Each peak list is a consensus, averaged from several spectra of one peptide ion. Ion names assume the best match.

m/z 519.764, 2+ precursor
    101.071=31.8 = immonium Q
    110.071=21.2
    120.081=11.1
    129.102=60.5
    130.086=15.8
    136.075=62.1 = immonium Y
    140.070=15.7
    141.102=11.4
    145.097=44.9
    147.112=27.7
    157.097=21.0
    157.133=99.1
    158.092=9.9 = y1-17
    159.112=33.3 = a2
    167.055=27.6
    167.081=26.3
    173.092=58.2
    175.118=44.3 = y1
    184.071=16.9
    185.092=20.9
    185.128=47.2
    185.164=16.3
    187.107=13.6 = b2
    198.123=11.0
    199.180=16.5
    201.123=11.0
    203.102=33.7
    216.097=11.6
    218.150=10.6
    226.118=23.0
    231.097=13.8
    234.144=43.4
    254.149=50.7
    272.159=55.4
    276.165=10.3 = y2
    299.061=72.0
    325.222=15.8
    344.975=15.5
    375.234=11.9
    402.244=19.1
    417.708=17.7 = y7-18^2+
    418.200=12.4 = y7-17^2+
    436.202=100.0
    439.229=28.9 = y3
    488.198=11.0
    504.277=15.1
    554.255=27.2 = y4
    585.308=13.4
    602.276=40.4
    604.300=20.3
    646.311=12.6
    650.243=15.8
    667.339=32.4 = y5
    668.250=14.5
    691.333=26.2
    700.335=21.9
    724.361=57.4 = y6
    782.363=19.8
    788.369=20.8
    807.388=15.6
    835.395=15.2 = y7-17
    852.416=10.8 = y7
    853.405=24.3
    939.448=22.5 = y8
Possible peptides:
* VSQGLDYTR - 90%
* VSQGIDYTR - 10%
Modified residues: none
Elemental formula: C44H71N13O16
Monoisotopic mass: 1037.5142 Da
Share of listed intensity explained: 24%
Cleavages seen: 8 of 8
Order not shown by the fragments: none

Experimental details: The sample derives from Escherichia coli. Which fragmentation method? HCD.